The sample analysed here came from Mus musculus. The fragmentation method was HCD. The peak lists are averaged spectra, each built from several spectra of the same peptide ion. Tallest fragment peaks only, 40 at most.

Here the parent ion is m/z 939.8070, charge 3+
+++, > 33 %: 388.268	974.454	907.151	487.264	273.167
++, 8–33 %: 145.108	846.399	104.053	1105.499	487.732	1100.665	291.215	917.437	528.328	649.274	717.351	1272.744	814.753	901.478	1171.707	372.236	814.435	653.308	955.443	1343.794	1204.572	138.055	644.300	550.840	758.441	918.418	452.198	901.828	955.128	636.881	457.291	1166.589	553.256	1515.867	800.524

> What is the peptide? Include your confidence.
[iTRAQ4plex]-QVDTEEAGMVTAATASNVK[iTRAQ4plex]AS[Phospho]PK[iTRAQ4plex]
Match confidence: almost certain, 99%

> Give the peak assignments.
Imm-M 104.053; intact tag 145.108; b1 273.167; y1 291.215; b2 372.236; y2 388.268; y3-H3PO4 457.291; b3 487.264; y4-H3PO4 528.328; y8-H3PO4^2+ 550.840; y10-H3PO4^2+ 636.881; b5 717.351; y13-H3PO4^2+ 758.441; y5-H3PO4 800.524; b6 846.399; parent-H3PO4^3+ 907.151; b7 917.437; b8 974.454; y8-H3PO4 1100.665; b9 1105.499; b21-H3PO4^2+ 1166.589; y9-H3PO4 1171.707; b10 1204.572; y10-H3PO4 1272.744; y11-H3PO4 1343.794; y13-H3PO4 1515.867

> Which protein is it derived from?
PC4 and SFRS1-interacting protein (Psip1, Q99JF8), residues 156 to 178.

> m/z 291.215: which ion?
m/z 291.215 = y1; the last residue (K), charge 1+.